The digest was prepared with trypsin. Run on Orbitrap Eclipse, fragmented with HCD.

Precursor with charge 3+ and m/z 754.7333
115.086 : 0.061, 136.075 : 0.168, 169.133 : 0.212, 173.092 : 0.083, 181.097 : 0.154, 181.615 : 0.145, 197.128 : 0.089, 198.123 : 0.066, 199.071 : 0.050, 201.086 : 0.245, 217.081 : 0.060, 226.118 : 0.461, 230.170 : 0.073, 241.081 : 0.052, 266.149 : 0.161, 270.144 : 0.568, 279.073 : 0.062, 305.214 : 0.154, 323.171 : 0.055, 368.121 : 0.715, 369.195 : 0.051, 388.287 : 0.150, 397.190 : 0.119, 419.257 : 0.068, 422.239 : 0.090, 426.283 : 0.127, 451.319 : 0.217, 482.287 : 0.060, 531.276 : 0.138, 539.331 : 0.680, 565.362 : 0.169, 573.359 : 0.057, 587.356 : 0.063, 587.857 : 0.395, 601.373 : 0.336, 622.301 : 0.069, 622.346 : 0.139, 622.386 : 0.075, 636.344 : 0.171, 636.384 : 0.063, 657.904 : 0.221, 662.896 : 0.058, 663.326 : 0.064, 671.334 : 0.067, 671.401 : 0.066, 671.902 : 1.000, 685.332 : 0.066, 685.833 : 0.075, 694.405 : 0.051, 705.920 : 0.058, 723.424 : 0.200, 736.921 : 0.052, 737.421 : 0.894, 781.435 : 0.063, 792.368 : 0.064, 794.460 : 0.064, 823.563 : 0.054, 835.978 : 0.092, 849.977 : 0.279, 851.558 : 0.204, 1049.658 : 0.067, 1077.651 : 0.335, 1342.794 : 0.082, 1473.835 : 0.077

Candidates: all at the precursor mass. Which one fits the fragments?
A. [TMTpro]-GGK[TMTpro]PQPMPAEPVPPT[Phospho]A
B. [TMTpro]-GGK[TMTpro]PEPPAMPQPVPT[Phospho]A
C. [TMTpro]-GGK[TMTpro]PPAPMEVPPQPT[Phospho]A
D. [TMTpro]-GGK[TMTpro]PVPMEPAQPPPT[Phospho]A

The answer is B, [TMTpro]-GGK[TMTpro]PEPPAMPQPVPT[Phospho]A. Looking at matched b and y ions, we get 7 for A, 13 for B, 6 for C and 4 for D.

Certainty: very high, 99%
Matched peaks:
* 368.12 = y3+
* 419.26 = b2+
* 851.56 = b3+
* 426.28 = b3++
* 1077.65 = b5+
* 539.33 = b5++
* 587.86 = b6++
* 636.38 = b7++
* 1342.79 = b8+
* 671.90 = b8++
* 1473.84 = b9+
* 737.42 = b9++
* 849.98 = b11++
* 173.09 = y2-H3PO4+
* 270.14 = y3-H3PO4+
* 662.90 = b8-H2O++
* 823.56 = a3+
* 1049.66 = a5+
* 169.13 = int. PV-CO
* 197.13 = int. PV
* 198.12 = int. PQ-CO
* 226.12 = int. PQ
* 266.15 = int. PPA
* 279.07 = int. PT[Phospho]
* 323.17 = int. PQP
* 397.19 = int. PPAM
* 422.24 = int. PQPV
* 622.30 = int. PPAMPQ
* 305.21 = intact tag